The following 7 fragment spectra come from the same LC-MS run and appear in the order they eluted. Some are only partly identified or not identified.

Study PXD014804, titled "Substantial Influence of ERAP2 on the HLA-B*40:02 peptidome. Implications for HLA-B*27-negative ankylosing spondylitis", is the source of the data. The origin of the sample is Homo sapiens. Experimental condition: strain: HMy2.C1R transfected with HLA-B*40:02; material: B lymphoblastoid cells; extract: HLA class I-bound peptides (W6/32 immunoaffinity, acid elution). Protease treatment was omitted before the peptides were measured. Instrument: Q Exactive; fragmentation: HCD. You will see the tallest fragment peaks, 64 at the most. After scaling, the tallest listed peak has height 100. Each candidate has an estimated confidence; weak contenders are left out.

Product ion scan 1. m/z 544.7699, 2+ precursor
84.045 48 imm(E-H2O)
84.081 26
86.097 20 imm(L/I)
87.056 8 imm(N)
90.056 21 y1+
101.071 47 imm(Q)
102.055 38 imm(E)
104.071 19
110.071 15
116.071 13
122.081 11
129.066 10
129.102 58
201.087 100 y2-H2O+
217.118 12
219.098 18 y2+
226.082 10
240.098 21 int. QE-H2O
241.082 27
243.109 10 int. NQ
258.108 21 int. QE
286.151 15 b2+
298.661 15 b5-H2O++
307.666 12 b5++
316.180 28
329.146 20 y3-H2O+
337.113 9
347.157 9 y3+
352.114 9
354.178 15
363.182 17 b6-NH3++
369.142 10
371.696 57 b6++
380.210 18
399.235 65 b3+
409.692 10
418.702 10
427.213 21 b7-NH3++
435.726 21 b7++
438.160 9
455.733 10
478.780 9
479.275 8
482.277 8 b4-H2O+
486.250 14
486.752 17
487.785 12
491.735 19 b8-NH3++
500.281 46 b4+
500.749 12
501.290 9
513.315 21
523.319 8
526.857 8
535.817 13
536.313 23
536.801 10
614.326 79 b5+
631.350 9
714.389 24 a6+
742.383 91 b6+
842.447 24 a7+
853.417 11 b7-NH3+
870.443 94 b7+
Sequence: RELTNQQEA
ID confidence: very high
Matched intensity: 67%
Species: Homo sapiens

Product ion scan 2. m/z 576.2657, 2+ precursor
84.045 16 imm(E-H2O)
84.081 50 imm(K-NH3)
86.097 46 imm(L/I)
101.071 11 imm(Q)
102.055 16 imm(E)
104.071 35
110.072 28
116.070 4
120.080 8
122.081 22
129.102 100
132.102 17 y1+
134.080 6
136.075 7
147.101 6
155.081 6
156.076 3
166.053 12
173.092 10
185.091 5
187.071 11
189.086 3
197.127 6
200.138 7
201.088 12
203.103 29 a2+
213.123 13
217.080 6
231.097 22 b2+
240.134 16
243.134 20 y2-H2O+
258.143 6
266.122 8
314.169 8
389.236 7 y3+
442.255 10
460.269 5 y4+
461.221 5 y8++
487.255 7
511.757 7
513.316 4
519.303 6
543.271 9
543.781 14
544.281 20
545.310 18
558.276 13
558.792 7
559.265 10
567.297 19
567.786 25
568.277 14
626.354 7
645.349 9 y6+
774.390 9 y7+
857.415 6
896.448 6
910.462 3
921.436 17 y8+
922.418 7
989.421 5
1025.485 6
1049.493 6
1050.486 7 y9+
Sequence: TEM(+15.99)EGQAKEL
ID confidence: very high
Matched intensity: 33%
Species: Homo sapiens

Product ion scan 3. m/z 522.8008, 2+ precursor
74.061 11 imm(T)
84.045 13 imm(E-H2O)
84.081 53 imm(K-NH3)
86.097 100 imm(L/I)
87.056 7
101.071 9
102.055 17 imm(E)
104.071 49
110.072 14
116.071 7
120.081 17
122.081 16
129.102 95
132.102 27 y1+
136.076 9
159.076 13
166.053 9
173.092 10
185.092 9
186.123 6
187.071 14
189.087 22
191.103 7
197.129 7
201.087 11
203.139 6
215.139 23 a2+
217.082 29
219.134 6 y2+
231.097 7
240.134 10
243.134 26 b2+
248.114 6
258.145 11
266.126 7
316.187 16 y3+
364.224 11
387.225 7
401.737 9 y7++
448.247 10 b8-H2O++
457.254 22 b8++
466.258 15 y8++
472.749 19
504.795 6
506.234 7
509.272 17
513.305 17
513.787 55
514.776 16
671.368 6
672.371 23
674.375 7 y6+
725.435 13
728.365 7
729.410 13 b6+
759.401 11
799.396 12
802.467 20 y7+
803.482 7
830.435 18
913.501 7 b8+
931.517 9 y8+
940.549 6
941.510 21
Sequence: LEKKETPSL
ID confidence: very high
Matched intensity: 37%
Species: Homo sapiens

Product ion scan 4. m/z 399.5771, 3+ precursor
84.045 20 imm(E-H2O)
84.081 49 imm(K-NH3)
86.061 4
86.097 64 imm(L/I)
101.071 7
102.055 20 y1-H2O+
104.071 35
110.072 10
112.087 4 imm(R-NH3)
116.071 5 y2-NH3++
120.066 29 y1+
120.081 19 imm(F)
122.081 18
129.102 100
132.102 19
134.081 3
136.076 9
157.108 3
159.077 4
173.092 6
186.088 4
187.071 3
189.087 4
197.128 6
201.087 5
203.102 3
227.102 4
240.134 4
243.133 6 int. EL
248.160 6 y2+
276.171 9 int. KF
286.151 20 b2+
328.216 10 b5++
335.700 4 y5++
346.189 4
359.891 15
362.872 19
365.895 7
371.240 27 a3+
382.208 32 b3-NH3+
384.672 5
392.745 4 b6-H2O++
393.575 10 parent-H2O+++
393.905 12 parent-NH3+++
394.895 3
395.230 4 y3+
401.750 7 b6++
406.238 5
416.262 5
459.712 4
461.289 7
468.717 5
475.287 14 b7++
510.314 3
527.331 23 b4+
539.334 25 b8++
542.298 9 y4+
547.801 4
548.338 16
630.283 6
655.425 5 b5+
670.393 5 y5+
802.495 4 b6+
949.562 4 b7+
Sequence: RELKKFFKT
ID confidence: very high
Matched intensity: 56%
Species: Homo sapiens

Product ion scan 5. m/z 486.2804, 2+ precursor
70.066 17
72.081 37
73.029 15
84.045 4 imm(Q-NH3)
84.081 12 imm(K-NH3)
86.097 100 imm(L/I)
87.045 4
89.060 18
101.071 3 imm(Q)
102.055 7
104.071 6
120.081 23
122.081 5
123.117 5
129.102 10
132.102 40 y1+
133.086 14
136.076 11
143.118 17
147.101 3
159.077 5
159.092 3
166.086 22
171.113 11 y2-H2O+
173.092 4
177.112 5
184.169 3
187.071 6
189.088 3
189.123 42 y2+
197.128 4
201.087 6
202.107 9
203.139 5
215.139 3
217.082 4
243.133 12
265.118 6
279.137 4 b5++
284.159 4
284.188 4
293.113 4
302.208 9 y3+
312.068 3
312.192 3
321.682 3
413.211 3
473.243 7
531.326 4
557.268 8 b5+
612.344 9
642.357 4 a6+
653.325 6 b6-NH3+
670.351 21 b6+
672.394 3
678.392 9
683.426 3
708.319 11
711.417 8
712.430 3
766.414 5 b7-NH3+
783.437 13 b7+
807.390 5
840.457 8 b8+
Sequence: KDAQNLIGI
ID confidence: moderate
Could also be: KENQGILGL [very low]

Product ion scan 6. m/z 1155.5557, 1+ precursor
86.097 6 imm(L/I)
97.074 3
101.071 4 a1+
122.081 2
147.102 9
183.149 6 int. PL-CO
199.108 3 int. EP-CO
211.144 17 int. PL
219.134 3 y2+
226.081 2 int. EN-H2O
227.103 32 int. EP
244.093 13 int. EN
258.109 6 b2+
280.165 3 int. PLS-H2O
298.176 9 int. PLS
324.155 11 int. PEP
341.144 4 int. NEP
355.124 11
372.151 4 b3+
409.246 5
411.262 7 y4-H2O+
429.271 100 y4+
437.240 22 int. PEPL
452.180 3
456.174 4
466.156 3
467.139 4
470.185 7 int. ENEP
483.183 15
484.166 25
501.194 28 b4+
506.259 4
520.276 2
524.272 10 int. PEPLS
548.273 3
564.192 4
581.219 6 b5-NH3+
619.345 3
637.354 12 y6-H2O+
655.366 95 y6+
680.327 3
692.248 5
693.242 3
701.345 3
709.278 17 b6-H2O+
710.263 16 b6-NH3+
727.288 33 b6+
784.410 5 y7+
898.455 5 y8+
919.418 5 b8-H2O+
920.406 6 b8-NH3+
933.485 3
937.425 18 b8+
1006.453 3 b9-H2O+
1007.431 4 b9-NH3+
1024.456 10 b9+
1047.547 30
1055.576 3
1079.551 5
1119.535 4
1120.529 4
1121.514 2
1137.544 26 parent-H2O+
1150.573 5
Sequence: QENEPEPLSL
ID confidence: very high
Matched intensity: 77%
Species: Homo sapiens

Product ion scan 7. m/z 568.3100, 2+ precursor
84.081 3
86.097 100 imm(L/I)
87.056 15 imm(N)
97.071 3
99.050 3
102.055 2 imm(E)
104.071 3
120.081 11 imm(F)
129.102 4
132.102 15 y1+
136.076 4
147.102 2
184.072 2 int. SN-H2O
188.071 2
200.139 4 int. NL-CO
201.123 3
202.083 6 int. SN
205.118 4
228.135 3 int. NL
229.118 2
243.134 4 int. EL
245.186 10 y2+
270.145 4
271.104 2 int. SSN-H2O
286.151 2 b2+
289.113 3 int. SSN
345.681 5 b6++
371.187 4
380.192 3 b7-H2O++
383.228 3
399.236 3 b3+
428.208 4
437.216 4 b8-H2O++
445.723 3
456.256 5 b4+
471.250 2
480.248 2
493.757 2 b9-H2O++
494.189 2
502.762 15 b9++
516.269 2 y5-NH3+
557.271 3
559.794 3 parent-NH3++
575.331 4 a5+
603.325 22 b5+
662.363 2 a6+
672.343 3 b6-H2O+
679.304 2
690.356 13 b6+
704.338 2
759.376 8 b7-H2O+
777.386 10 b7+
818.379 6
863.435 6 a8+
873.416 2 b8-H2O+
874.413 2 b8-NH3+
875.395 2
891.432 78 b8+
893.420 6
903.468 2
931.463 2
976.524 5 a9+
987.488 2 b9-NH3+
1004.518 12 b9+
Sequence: RELGFSSNLL
ID confidence: very high
Matched intensity: 83%
Species: Homo sapiens